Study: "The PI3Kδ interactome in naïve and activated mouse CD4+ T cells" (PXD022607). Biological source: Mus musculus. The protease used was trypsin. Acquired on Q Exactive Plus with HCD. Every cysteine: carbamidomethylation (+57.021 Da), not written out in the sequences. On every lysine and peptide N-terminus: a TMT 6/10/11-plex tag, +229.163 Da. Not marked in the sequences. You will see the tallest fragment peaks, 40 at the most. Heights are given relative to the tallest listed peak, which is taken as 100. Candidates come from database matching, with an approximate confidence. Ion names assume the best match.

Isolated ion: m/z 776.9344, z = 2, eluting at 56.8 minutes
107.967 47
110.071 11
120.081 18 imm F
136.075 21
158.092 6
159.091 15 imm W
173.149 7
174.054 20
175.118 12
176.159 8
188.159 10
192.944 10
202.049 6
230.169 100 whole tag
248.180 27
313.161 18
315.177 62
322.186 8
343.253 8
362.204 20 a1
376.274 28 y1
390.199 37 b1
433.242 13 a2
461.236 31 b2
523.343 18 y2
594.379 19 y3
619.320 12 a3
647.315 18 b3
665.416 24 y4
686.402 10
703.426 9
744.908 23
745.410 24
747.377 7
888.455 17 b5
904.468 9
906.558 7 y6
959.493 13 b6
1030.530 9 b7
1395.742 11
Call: CAWQLAAFK
Match probability: 0.99
Monoisotopic mass: 1551.8638 Da
Backbone bonds with an ion: 7 of 8
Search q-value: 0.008
Observed mass: 1551.854 Da
Stretches of unproven order: Q4-L5